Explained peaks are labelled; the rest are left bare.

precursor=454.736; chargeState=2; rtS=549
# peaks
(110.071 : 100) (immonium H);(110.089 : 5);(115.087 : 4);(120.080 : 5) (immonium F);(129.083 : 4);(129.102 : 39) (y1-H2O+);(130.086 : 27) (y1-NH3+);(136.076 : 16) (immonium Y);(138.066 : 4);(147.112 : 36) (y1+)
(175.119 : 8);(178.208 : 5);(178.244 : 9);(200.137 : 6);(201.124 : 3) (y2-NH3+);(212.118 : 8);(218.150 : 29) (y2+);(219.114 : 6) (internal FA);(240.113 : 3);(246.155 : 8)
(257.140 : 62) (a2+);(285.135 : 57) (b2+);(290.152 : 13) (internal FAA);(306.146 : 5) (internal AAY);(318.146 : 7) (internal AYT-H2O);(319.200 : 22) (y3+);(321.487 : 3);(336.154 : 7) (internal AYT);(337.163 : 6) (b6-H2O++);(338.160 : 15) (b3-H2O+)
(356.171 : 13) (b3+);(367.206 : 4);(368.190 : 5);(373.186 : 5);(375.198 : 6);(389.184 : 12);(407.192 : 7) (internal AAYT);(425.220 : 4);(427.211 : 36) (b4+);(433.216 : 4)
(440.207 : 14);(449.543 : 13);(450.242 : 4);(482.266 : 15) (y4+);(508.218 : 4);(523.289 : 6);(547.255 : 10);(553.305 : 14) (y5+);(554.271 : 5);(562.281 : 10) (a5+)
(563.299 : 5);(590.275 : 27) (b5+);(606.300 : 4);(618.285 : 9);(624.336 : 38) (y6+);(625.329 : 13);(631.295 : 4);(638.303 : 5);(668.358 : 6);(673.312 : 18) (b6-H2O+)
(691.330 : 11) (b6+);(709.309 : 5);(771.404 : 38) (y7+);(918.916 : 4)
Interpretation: HFAAYTAK
Match probability: 99%
Mods: none
Formula: C43H61N11O11
Theoretical neutral mass: 907.4552 Da
Bond coverage: 7 of 7
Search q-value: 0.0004
Measured neutral mass: 907.457 Da
Order not fixed by the main ion series: none

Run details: The sample is from Pyropia haitanensis. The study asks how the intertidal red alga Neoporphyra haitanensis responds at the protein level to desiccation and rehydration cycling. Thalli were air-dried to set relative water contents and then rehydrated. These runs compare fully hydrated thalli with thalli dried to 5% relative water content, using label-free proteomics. Experimental condition: material: thalli; treatment: desiccation to 5% relative water content. The proteins underwent trypsin digestion. Mass spectrometer: Orbitrap Fusion Lumos. Fragmentation method: HCD.